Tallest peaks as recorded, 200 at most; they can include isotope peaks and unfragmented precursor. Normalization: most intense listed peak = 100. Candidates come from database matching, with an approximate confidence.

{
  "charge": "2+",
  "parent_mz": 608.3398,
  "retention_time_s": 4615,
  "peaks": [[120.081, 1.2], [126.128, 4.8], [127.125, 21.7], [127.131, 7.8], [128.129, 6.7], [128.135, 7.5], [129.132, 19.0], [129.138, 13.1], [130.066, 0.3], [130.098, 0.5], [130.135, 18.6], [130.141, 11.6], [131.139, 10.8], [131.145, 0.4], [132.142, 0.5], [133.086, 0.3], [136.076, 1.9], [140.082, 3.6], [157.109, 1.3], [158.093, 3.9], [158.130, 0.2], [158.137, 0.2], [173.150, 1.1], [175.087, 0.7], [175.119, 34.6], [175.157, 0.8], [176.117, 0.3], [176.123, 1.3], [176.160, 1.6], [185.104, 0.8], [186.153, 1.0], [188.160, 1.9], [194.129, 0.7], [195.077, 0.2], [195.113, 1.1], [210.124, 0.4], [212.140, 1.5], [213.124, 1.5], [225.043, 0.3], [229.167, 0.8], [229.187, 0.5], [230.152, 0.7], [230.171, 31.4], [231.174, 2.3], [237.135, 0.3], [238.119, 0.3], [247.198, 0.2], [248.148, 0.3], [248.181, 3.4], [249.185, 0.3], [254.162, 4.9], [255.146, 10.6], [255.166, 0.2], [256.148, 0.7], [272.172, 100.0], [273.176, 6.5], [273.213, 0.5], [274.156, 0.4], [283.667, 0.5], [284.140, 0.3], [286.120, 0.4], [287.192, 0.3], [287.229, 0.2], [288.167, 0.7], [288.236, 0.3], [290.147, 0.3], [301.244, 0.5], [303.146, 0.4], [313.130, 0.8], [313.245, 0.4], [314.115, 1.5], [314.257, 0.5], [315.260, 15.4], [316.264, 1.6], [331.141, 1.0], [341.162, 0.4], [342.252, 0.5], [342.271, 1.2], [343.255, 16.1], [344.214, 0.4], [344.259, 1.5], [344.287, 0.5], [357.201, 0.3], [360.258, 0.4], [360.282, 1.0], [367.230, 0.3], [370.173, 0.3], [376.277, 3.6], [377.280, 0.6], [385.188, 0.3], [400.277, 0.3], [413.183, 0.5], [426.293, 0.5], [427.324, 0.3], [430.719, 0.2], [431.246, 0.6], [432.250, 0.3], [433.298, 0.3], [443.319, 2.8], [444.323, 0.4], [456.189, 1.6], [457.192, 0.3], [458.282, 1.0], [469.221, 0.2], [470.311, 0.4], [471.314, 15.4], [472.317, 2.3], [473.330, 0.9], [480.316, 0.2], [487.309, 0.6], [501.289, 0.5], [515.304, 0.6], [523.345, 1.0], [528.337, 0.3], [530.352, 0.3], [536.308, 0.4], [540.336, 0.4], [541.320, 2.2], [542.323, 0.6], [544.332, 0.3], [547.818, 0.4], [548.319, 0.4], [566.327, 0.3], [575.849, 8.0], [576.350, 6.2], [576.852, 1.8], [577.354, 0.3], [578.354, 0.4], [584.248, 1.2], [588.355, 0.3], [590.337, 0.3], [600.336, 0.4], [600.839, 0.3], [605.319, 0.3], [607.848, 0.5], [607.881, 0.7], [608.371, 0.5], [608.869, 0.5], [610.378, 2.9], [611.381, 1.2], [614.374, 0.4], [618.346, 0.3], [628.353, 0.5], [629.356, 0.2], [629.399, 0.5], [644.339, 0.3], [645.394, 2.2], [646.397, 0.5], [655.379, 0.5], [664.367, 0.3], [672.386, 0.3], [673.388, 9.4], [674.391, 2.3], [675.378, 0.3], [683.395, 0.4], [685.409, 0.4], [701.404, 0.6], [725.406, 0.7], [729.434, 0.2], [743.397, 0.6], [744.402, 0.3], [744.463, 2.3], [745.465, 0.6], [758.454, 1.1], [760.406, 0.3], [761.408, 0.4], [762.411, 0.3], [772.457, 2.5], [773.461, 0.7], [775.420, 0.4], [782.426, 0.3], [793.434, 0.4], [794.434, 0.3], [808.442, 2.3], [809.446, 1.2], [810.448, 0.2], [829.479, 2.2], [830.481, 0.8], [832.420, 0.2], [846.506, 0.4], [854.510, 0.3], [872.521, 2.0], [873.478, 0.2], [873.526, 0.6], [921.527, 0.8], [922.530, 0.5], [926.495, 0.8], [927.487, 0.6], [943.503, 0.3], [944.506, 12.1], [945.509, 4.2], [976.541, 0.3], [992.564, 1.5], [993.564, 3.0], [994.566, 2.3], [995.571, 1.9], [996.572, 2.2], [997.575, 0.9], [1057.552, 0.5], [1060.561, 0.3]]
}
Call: (+229.16)-IQW(+15.99)VGDPR
Confidence in the match: fairly high, 90%
Also possible: nothing close
PTMs: a TMT 6/10/11-plex tag on the N-terminus and oxidation on W3
Elemental formula: C52[13C]4H87N14[15N]O15
Backbone bonds with an ion: 7 of 7
Source protein: Myelin protein P0 (Mpz, P27573)
Position in protein: 99-106
Protein's organism: Mus musculus
Order taken from the database: none
Explained peaks:
ion	m/z
y(2)	272.172
y(1)	175.119
whole tag	230.171
tag reporter	127.125
tag reporter	129.132
tag reporter	130.135
b(1)	343.255
a(1)	315.260
b(2)	471.314
tag reporter	129.138
b(6)	944.506
tag reporter	130.141
tag reporter	131.139
y(2)-17	255.146
b(3)	673.388
tag reporter	127.131
tag reporter	128.135
tag reporter	128.129
y(2) M+1	273.176
y(2)-18	254.162
tag reporter	126.128
b(6) M+1	945.509
y(1)-17	158.093
a(2)	443.319
b(4)	772.457
b(3) M+1	674.391
whole tag M+1	231.174
b(2) M+1	472.317
a(4)	744.463
b(5)	829.479
a(3)	645.394
a(1) M+1	316.264
b(1) M+1	344.259
y(1)-18	157.109
y(1) M+1	176.123
internal-QW(+15.99)	331.141
b(5) M+1	830.481
b(6)-18	926.495
y(2)-17 M+1	256.148
b(4) M+1	773.461
a(4) M+1	745.465
b(3)-18	655.379
a(3) M+1	646.397
tag reporter M+1	132.142
tag reporter	131.145
a(2) M+1	444.323
internal-QW(+15.99)-28	303.146
y(3)-17	370.173
y(2)-18 M+1	255.166

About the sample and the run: Species of origin: Mus musculus. Triton X-100 insoluble spinal cord fraction, EasyPep trypsin/Lys-C digestion, TMT labelling, pooled, high-pH reversed-phase fractionation into 8 fractions, 135 min nanoLC gradient, Orbitrap Fusion Lumos, MS2 at 50k resolution. Sample details: material: spinal cord, Triton X-100 insoluble fraction; extract: 0.5% Triton X-100 insoluble fraction. Protein digestion was performed with trypsin. Measurements were performed with Orbitrap Fusion Lumos as the instrument.